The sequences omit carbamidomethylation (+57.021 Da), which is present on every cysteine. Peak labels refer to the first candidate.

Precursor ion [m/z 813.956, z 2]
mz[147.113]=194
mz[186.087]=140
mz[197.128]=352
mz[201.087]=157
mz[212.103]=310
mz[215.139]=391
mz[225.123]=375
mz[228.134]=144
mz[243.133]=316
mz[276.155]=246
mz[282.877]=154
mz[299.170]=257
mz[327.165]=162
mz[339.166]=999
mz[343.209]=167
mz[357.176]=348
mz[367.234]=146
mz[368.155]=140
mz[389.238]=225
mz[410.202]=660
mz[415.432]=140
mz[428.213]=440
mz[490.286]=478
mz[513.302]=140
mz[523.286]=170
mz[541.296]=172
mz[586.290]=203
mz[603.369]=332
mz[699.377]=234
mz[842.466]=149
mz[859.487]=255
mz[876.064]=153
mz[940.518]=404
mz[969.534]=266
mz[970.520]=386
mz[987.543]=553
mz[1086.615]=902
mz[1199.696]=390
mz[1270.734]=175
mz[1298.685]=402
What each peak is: [(147.113, "y1+ +K"), (276.155, "y2+ +E"), (389.238, "y3+ +L"), (490.286, "y4+ +T"), (603.369, "y5+ +L"), (859.487, "y7+ +QQ"), (987.543, "y8+ +Q"), (1086.615, "y9+ +V"), (1199.696, "y10+ +L"), (1270.734, "y11+ +A"), (243.133, "b2+ +EL"), (357.176, "b3+ +N"), (428.213, "b4+ +A"), (541.296, "b5+ +L"), (842.466, "y7-NH3+"), (969.534, "y8-H2O+"), (970.520, "y8-NH3+"), (225.123, "b2-H2O+"), (339.166, "b3-H2O+"), (410.202, "b4-H2O+"), (523.286, "b5-H2O+"), (215.139, "a2+"), (513.302, "a5+"), (186.087, "internal-NA"), (228.134, "internal-LN"), (299.170, "internal-LNA")]
ID: ELNALVQQQLTLEK, probability 99%
Modifications: none
Bonds covered: 11 of 13
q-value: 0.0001
From protein: Periplakin (PPL, A0A671V0I1)
Position in protein: 1480-1493
Organism: Sparus aurata
Measured neutral mass: 1625.897 Da
Probable second peptide in the scan: EAEPNFQLLENPAR, charge 2, m/z 814.41; its peaks: b2+ 201.087, y3+ 343.209, y5+ 586.290, y6+ 699.377, y8+ 940.518, y11+ 1298.685

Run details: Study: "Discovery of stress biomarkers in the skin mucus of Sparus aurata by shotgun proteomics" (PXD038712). The sample was sourced from Sparus aurata. Conditions of this sample: material: skin mucus; treatment: hypoxia. The protease used was trypsin. The mass spectrometer used for acquisition was Q Exactive.